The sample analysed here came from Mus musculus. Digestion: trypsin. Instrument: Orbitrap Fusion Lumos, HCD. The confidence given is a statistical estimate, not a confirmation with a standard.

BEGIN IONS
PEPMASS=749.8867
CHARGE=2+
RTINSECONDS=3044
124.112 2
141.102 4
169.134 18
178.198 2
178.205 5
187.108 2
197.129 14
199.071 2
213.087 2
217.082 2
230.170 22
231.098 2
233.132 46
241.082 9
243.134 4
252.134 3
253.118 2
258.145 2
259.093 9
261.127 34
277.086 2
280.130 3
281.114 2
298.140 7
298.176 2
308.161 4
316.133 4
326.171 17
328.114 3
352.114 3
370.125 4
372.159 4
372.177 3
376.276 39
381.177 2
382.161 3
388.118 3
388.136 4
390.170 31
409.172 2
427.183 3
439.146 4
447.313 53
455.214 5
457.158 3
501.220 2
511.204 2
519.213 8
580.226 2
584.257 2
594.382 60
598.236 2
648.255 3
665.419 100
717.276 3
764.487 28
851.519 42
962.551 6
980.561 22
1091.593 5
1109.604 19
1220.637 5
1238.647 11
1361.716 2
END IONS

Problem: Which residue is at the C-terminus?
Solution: Lysine (K)

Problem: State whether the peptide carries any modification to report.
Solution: Affirmative: oxidation on M1 and a TMT 6/10/11-plex tag on K11.

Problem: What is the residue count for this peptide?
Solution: 11 residues.

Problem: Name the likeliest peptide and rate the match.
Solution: M[Oxidation]LEEESVAFAK[TMT6plex] (0.99)

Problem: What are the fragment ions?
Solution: 187.108 = internal SV | 197.129 = b2-CH4SO | 199.071 = internal ES-H2O | 217.082 = internal ES | 230.170 = cleaved tag | 231.098 = internal EE-CO | 233.132 = a2 | 241.082 = internal EE-H2O | 243.134 = internal LE | 258.145 = internal SVA | 259.093 = internal EE | 261.127 = b2 | 326.171 = b3-CH4SO | 370.125 = internal EEE-H2O | 372.159 = b3-H2O | 372.177 = internal LEE | 376.276 = y1 | 388.136 = internal EEE | 390.170 = b3 | 447.313 = y2 | 455.214 = b4-CH4SO | 501.220 = internal LEEE | 519.213 = b4 | 584.257 = b5-CH4SO | 594.382 = y3 | 648.255 = b5 | 665.419 = y4 | 717.276 = b6-H2O | 764.487 = y5 | 851.519 = y6 | 962.551 = y7-H2O | 980.561 = y7 | 1091.593 = y8-H2O | 1109.604 = y8 | 1220.637 = y9-H2O | 1238.647 = y9